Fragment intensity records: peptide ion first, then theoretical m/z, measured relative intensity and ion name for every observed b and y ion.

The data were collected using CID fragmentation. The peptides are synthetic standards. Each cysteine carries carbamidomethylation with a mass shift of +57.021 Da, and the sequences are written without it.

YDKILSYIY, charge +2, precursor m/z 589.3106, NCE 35
mz:182.081 int:21 y1+
mz:279.098 int:5 b2+
mz:295.165 int:21 y2+
mz:407.193 int:7 b3+
mz:442.232 int:8 b7++
mz:458.229 int:9 y3+
mz:498.774 int:42 b8++
mz:520.277 int:9 b4+
mz:545.261 int:29 y4+
mz:633.361 int:53 b5+
mz:658.345 int:6 y5+
mz:720.393 int:17 b6+
mz:771.429 int:5 y6+
mz:883.456 int:57 b7+
mz:899.524 int:10 y7+
mz:996.540 int:100 b8+

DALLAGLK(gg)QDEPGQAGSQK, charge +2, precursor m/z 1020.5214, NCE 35
mz:300.155 int:3 b3+
mz:362.203 int:2 y3+
mz:413.239 int:6 b4+
mz:419.225 int:10 y4+
mz:451.222 int:2 y9++
mz:484.277 int:10 b5+
mz:490.262 int:18 y5+
mz:512.793 int:2 b9++
mz:541.298 int:10 b6+
mz:618.321 int:3 y6+
mz:654.382 int:12 b7+
mz:675.342 int:6 y7+
mz:683.354 int:1 b12++
mz:693.834 int:7 y12++
mz:750.376 int:5 y13++
mz:772.395 int:100 y8+
mz:775.894 int:1 b14++
mz:778.887 int:23 y14++
mz:811.413 int:1 b15++
mz:814.405 int:24 y15++
mz:839.923 int:4 b16++
mz:870.947 int:11 y16++
mz:883.439 int:11 b17++
mz:896.520 int:11 b8+
mz:901.437 int:33 y9+
mz:927.489 int:9 y17++
mz:947.469 int:3 b18++
mz:963.008 int:3 y18++
mz:1139.605 int:23 b10+
mz:1144.523 int:18 y11+
mz:1268.648 int:27 b11+
mz:1386.661 int:25 y12+
mz:1422.722 int:2 b13+
mz:1499.745 int:5 y13+
mz:1550.781 int:7 b14+
mz:1556.766 int:21 y14+
mz:1621.818 int:6 b15+
mz:1627.803 int:8 y15+
mz:1678.839 int:2 b16+
mz:1765.871 int:2 b17+

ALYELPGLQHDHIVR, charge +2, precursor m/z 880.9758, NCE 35
mz:274.187 int:1 y2+
mz:348.192 int:2 b3+
mz:387.271 int:2 y3+
mz:452.741 int:1 y7++
mz:477.234 int:10 b4+
mz:509.283 int:1 y8++
mz:524.330 int:18 y4+
mz:537.794 int:2 y9++
mz:586.320 int:26 y10++
mz:590.318 int:4 b5+
mz:619.314 int:1 b11++
mz:639.357 int:5 y5+
mz:642.862 int:9 y11++
mz:687.371 int:2 b6+
mz:707.383 int:4 y12++
mz:744.393 int:3 b7+
mz:776.416 int:8 y6+
mz:788.915 int:11 y13++
mz:845.457 int:9 y14++
mz:857.477 int:13 b8+
mz:904.475 int:14 y7+
mz:985.535 int:5 b9+
mz:1017.559 int:2 y8+
mz:1074.580 int:5 y9+
mz:1122.594 int:4 b10+
mz:1171.633 int:100 y10+
mz:1237.621 int:11 b11+
mz:1284.717 int:8 y11+
mz:1413.760 int:3 y12+
mz:1487.764 int:3 b13+
mz:1586.833 int:5 b14+

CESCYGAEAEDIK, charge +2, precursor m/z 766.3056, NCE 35
mz:260.197 int:12 y2+
mz:290.081 int:20 b2+
mz:375.224 int:11 y3+
mz:377.113 int:16 b3+
mz:416.706 int:1 y8++
mz:504.266 int:18 y4+
mz:537.143 int:10 b4+
mz:575.304 int:37 y5+
mz:578.253 int:4 y10++
mz:621.769 int:5 y11++
mz:686.290 int:7 y12++
mz:700.207 int:19 b5+
mz:704.346 int:45 y6+
mz:757.228 int:98 b6+
mz:775.383 int:14 y7+
mz:828.265 int:14 b7+
mz:832.405 int:100 y8+
mz:957.308 int:17 b8+
mz:995.468 int:55 y9+
mz:1028.345 int:14 b9+
mz:1155.499 int:28 y10+
mz:1157.387 int:12 b10+
mz:1242.531 int:84 y11+
mz:1272.414 int:19 b11+
mz:1371.573 int:1 y12+
mz:1385.498 int:13 b12+

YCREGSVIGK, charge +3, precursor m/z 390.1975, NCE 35
mz:147.113 int:6 y1+
mz:159.113 int:2 y3++
mz:204.134 int:12 y2+
mz:208.647 int:3 y4++
mz:240.605 int:2 b3++
mz:252.163 int:1 y5++
mz:305.126 int:7 b4++
mz:317.218 int:31 y3+
mz:324.101 int:7 b2+
mz:333.637 int:4 b5++
mz:345.195 int:2 y7++
mz:377.153 int:3 b6++
mz:416.287 int:13 y4+
mz:423.246 int:50 y8++
mz:426.687 int:3 b7++
mz:480.202 int:2 b3+
mz:483.229 int:2 b8++
mz:503.319 int:100 y5+
mz:511.740 int:2 b9++
mz:560.340 int:6 y6+
mz:609.245 int:1 b4+
mz:666.266 int:2 b5+
mz:689.383 int:3 y7+
mz:753.298 int:4 b6+
mz:852.367 int:5 b7+

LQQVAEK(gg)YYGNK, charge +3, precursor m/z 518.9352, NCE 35
mz:242.150 int:34 b2+
mz:261.156 int:2 y2+
mz:318.177 int:18 y3+
mz:322.656 int:2 y5++
mz:370.208 int:13 b3+
mz:443.725 int:24 y6++
mz:456.251 int:5 b7++
mz:469.277 int:17 b4+
mz:481.241 int:63 y4+
mz:508.246 int:16 y7++
mz:537.783 int:4 b8++
mz:540.314 int:9 b5+
mz:543.764 int:41 y8++
mz:593.299 int:21 y9++
mz:619.314 int:3 b9++
mz:644.304 int:42 y5+
mz:647.825 int:2 b10++
mz:657.328 int:100 y10++
mz:669.357 int:15 b6+
mz:704.846 int:3 b11++
mz:721.357 int:21 y11++
mz:886.442 int:6 y6+
mz:911.495 int:2 b7+
mz:1015.484 int:2 y7+
mz:1074.558 int:1 b8+
mz:1086.521 int:3 y8+

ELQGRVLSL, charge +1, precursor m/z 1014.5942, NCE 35
mz:371.193 int:2 b3+
mz:584.315 int:35 b5+
mz:587.388 int:3 y5+
mz:644.409 int:9 y6+
mz:683.383 int:8 b6+
mz:772.468 int:15 y7+
mz:796.468 int:16 b7+
mz:883.500 int:55 b8+
mz:885.552 int:100 y8+

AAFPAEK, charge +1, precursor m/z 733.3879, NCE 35
mz:276.155 int:5 y2+
mz:290.150 int:1 b3+
mz:347.193 int:5 y3+
mz:387.203 int:2 b4+
mz:444.245 int:100 y4+
mz:458.240 int:4 b5+
mz:587.282 int:29 b6+
mz:591.314 int:28 y5+
mz:662.351 int:4 y6+

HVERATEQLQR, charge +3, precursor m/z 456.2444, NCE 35
mz:175.119 int:4 y1+
mz:237.135 int:12 b2+
mz:261.643 int:2 b4++
mz:303.178 int:3 y2+
mz:347.685 int:2 b6++
mz:412.206 int:6 b7++
mz:416.262 int:5 y3+
mz:476.236 int:7 b8++
mz:501.278 int:7 y8++
mz:532.778 int:6 b9++
mz:544.320 int:10 y4+
mz:565.799 int:89 y9++
mz:596.807 int:5 b10++
mz:615.333 int:100 y10++
mz:673.363 int:2 y5+
mz:845.448 int:2 y7+

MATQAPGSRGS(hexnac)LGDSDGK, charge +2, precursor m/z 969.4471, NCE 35
mz:406.193 int:2 y4+
mz:766.854 int:2 b14++
mz:867.884 int:100 b16++
mz:1435.666 int:2 y13+
mz:1532.701 int:4 b14+
mz:1734.760 int:6 b16+
mz:1735.809 int:3 y16+

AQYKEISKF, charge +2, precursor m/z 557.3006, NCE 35
mz:166.086 int:15 y1+
mz:200.103 int:47 b2+
mz:294.181 int:19 y2+
mz:363.166 int:21 b3+
mz:381.213 int:27 y3+
mz:410.714 int:1 b7++
mz:457.753 int:46 y7++
mz:474.761 int:34 b8++
mz:491.261 int:6 b4+
mz:494.297 int:20 y4+
mz:521.782 int:14 y8++
mz:620.304 int:21 b5+
mz:623.340 int:24 y5+
mz:733.388 int:60 b6+
mz:751.435 int:39 y6+
mz:820.420 int:73 b7+
mz:914.498 int:100 y7+
mz:948.515 int:20 b8+

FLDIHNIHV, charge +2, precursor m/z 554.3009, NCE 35
mz:241.640 int:1 y4++
mz:255.145 int:10 y2+
mz:261.160 int:13 b2+
mz:310.169 int:6 y5++
mz:366.711 int:10 y6++
mz:368.229 int:5 y3+
mz:376.187 int:36 b3+
mz:424.225 int:54 y7++
mz:480.767 int:33 y8++
mz:482.272 int:91 y4+
mz:489.271 int:6 b4+
mz:495.761 int:100 b8++
mz:619.331 int:38 y5+
mz:626.330 int:10 b5+
mz:732.415 int:19 y6+
mz:740.373 int:4 b6+
mz:847.442 int:43 y7+
mz:853.457 int:16 b7+
mz:990.516 int:2 b8+